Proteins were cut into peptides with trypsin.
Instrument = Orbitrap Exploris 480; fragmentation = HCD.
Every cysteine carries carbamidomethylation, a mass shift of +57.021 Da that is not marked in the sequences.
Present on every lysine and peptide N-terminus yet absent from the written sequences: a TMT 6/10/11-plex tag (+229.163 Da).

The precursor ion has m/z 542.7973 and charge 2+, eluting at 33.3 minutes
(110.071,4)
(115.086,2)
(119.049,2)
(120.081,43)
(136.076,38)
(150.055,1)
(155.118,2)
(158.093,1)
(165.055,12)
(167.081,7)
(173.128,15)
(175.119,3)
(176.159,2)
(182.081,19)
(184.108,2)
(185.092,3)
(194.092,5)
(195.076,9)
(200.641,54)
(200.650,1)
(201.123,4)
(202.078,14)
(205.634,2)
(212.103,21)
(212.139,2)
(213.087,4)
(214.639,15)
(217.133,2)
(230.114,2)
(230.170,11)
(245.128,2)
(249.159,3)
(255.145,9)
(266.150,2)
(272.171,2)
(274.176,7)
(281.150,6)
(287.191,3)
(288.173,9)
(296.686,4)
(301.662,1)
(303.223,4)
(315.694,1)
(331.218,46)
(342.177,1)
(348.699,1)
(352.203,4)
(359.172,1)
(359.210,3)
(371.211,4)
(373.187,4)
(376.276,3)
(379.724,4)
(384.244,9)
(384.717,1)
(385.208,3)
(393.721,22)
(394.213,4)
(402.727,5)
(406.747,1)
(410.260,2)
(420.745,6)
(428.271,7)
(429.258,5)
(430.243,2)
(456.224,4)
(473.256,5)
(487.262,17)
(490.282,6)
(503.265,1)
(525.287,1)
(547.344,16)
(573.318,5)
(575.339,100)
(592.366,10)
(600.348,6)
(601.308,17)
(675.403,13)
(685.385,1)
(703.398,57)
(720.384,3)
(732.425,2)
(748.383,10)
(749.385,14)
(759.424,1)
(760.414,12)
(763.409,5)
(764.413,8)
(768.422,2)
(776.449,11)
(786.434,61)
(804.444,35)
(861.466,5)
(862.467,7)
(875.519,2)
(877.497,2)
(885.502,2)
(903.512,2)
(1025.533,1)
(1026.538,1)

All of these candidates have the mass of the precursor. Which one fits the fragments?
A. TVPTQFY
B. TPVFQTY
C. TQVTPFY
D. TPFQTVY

Result: D, TPFQTVY.

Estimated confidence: firm, 99%
Fragment matches: y1 (182.081), y2 (281.150), b1 (331.218), b2 (428.271), b3 (575.339), b4 (703.398), b5 (804.444), b6 (903.512), b2-H2O (410.260), b4-H2O (685.385), b5-H2O (786.434), b6-H2O (885.502), a1 (303.223), a3 (547.344), a4 (675.403), a5 (776.449), a6 (875.519), internal TV-CO (173.128), internal TV (201.123), internal QT-H2O (212.103), internal PF-CO (217.133), internal QT (230.114), internal PF (245.128), internal PFQ (373.187), Imm-F (120.081), Imm-Y (136.076), intact tag (230.170)